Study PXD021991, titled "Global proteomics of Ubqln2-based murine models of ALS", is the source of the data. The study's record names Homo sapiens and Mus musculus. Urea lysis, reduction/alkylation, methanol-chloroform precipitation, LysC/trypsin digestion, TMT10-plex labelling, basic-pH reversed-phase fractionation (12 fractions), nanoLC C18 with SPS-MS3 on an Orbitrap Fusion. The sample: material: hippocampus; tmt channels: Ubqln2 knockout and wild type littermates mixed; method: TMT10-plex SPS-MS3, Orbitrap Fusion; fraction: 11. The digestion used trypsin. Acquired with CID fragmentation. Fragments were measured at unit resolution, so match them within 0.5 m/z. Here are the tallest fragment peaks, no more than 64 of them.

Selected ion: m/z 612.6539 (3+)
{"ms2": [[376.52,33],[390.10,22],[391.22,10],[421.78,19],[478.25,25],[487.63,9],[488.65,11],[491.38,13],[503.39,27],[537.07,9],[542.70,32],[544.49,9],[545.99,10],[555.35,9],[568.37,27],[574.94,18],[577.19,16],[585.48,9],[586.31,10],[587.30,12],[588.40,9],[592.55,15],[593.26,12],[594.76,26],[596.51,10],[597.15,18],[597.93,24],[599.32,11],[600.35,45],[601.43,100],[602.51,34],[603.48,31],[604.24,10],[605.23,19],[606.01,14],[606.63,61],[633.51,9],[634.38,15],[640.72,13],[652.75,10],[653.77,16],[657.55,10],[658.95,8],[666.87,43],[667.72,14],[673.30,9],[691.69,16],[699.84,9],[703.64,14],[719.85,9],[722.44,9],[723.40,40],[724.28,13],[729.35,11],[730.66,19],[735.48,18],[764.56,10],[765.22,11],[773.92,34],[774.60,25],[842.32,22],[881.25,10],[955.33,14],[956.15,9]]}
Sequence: [TMT6plex]-ESPADLLEM[Oxidation]NDK[TMT6plex] - 0.99
Modified residues: a TMT 6/10/11-plex tag on the N-terminus, oxidation on M9 and a TMT 6/10/11-plex tag on K12 | Chemical formula: C72[13C]8H132N16[15N]2O28S | Calculated mass: 1834.9388 Da | Error: +0.6 ppm | Protein: Reticulon-3 (Rtn3, Q9ES97) | Measured neutral mass: 1834.940 Da
Fragment ions:
| m/z | ion |
|---|---|
| 606.63 | precursor-H2O^3 |
| 376.52 | y4^2 or y1 |
| 542.70 | b8^2 |
| 478.25 | b7^2 |
| 842.32 | b6 |
| 605.23 | y3 |
| 421.78 | b6^2 |
| 955.33 | b7 |
| 491.38 | y2 |
| 729.35 | b5 |
| 881.25 | y5 |
| 673.30 | b10^2 |
| 956.15 | b7 iso1 |